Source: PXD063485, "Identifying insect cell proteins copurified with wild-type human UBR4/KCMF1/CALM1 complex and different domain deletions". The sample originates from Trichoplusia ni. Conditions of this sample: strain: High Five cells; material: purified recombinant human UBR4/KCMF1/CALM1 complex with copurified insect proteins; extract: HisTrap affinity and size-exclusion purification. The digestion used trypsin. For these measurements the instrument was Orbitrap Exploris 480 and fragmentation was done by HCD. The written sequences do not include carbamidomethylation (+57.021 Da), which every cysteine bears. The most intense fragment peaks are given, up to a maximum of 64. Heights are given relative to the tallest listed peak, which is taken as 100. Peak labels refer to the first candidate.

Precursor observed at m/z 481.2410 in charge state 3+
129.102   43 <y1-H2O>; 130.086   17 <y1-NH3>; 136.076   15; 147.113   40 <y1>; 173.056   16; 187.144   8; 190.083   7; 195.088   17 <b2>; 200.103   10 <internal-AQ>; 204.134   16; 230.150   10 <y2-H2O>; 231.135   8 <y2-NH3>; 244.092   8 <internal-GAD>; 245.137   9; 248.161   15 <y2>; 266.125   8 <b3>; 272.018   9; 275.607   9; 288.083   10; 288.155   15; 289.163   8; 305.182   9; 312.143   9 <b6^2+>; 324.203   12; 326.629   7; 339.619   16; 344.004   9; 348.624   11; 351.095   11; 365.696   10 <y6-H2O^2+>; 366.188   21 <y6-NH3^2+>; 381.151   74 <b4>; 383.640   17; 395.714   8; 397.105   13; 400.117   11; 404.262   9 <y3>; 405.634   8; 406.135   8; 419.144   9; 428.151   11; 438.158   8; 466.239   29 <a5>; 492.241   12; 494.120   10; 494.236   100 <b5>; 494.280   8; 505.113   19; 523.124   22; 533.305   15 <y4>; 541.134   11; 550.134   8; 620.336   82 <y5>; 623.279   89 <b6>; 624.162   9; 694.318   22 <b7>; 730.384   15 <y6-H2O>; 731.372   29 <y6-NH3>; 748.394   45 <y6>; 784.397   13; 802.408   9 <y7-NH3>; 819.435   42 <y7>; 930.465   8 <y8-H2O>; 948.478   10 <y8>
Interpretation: HGADIEAQSERTK
Assignment confidence: 0.99
Competing matches: n/a
PTMs: none; Elemental formula: C58H96N20O23; Error: +3.8 ppm; Share of listed intensity explained: 66%; Bond coverage: 11 of 12; Protein: Ankyrin repeat domain-containing protein 17 isoform X1 (LOC113496677, A0A7E5VUF2); Protein's organism: Trichoplusia ni; Observed mass: 1440.701 Da; Order not shown by the fragments: H1-G2